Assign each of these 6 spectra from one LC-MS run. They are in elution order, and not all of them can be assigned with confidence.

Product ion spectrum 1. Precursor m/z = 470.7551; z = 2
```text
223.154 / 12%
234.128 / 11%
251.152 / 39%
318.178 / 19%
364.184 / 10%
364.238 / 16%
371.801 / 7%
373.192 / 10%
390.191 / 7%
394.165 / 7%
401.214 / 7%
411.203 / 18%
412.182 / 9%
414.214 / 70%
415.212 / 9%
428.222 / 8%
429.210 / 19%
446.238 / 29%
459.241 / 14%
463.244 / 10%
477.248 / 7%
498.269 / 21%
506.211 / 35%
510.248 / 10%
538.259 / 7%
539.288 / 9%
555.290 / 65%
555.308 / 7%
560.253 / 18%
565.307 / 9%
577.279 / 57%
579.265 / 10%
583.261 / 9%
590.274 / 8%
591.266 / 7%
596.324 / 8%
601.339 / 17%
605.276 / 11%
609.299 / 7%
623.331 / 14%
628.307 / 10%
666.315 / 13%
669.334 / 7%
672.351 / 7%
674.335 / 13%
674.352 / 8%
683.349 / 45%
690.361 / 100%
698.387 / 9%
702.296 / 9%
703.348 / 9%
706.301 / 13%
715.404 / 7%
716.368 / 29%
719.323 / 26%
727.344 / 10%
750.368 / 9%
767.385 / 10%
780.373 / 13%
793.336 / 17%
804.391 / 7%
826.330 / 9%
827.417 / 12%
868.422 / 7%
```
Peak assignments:
  690.36 y(6)
  414.21 y(7)++
  577.28 y(5)
  251.15 b(2)
  446.24 y(4)
  429.21 y(4)-NH3
  318.18 y(3)
  560.25 y(5)-NH3
  364.24 b(3)
  623.33 b(5)
  827.42 y(7)
  223.15 a(2)
  510.25 internal HLMQ
  373.19 internal LMQ
ID: IHLMQNGK
Posterior probability: 0.85
Alternative assignments: none found
Probably co-isolated: SAVQGPPER (2+), giving y(3) 401.21, y(4) 498.27, y(5) 555.29, y(6) 683.35

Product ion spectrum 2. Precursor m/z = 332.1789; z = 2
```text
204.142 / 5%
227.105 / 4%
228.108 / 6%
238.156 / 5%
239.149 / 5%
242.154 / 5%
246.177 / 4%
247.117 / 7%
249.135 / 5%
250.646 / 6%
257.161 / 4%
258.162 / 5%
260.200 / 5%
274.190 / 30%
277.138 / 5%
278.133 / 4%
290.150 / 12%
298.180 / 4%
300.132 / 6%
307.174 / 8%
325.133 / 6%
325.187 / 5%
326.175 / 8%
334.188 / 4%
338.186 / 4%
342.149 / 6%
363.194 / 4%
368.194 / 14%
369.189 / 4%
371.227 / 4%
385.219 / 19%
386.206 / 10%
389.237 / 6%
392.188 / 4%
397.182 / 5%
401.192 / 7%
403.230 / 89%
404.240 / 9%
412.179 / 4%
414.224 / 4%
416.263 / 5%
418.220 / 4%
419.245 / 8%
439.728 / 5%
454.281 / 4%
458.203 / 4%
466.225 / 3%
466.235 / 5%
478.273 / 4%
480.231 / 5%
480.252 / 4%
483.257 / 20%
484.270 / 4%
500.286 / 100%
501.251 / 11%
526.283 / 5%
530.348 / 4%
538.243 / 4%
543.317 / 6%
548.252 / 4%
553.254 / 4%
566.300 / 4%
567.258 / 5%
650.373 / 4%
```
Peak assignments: none made
ID: not identified

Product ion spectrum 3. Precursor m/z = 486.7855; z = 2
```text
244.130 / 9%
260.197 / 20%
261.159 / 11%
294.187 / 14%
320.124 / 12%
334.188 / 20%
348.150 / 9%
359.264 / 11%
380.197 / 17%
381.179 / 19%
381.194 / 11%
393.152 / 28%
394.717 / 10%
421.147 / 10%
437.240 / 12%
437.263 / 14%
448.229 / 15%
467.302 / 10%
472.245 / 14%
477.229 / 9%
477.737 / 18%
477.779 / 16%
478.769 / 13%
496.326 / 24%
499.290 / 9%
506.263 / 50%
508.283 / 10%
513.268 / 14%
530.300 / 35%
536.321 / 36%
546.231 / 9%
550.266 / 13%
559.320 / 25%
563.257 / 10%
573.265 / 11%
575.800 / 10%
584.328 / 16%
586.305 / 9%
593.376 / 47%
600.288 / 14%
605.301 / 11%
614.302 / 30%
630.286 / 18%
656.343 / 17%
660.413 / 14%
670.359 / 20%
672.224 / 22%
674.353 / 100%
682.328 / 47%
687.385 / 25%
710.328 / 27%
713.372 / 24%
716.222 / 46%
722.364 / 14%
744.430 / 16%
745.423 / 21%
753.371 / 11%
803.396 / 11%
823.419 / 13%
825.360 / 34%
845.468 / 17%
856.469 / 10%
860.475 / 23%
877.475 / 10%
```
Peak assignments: none made
ID: no reliable match

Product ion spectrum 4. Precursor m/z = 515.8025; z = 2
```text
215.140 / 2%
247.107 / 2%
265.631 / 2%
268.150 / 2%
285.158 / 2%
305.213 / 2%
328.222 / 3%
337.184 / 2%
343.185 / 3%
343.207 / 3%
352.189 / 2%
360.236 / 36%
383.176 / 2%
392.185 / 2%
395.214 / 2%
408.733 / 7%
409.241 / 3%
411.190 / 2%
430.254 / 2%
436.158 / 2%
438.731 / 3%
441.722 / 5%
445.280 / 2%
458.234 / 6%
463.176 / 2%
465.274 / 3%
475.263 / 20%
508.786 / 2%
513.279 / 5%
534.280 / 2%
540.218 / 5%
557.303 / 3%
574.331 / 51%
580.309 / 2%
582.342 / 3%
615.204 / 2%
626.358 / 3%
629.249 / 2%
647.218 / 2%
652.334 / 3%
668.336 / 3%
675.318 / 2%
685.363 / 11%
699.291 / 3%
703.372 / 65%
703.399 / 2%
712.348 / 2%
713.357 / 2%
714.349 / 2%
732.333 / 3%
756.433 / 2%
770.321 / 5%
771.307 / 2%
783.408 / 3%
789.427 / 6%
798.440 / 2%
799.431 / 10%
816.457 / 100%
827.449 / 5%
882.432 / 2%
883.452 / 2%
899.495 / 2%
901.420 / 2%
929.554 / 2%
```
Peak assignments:
  816.46 y(7)
  703.37 y(6)
  475.26 y(4)
  685.36 y(6)-H2O
  799.43 y(7)-NH3
  408.73 y(7)++
  458.23 y(4)-NH3
  827.45 b(7)
  343.19 y(6)-H2O++
  465.27 y(8)++
  328.22 b(3)
  215.14 b(2)
  352.19 y(6)++
  798.44 y(7)-H2O
  929.55 y(8)
ID: TILVERDGK
Posterior probability: 0.45
Alternative assignments: TILEVRDGK (prob. 0.30)
The peaks leave doubt about the order of one residue pair.

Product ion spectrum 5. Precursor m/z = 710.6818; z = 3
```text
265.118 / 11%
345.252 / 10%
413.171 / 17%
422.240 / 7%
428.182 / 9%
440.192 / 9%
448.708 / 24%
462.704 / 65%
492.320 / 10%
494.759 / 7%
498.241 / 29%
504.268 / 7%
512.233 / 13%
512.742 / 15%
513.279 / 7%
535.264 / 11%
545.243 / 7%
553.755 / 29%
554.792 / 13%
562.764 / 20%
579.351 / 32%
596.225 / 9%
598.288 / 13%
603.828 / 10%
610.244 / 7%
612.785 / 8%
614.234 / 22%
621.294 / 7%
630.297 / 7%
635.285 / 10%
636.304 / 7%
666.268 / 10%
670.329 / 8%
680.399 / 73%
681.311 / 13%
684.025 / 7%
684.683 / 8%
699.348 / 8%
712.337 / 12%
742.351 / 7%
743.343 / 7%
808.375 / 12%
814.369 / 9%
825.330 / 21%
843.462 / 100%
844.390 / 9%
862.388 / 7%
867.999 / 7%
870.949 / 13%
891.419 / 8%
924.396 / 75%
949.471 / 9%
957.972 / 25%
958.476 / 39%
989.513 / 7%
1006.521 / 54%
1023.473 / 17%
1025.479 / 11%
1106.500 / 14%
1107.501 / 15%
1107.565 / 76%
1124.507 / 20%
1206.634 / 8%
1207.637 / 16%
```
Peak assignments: none made
ID: no reliable match

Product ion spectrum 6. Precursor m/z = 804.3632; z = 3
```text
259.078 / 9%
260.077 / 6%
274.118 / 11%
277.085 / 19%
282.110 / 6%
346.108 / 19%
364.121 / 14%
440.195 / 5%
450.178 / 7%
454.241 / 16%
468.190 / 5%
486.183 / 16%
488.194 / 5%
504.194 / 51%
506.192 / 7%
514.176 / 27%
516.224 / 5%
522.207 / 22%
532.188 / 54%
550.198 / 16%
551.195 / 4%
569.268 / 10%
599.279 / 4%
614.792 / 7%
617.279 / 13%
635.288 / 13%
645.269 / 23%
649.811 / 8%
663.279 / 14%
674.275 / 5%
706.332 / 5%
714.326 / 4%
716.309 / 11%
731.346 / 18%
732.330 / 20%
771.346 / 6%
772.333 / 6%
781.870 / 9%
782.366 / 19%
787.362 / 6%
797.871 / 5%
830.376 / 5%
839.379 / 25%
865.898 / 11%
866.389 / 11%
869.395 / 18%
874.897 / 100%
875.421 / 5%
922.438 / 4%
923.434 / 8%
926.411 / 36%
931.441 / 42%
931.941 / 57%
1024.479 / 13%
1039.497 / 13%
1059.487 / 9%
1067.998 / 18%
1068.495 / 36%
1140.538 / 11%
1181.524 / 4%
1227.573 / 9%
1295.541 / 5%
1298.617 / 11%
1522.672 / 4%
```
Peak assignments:
  839.38 y(16)++
  782.37 y(8)
  716.31 b(7)-H2O
  865.90 b(16)++
  787.36 y(15)-NH3++
  830.38 y(16)-H2O++
ID: GYVWNGGSNPQANRQTSDSSSAK
Posterior probability: 0.60
Alternative assignments: none found

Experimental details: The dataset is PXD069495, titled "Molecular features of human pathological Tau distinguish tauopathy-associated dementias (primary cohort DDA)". The biological source of the sample is Homo sapiens. Experimental condition: material: cerebral cortex; clinical group: chronic traumatic encephalopathy; extract: sarkosyl-insoluble fraction. Enzyme: trypsin. MS/MS acquired on timsTOF Pro.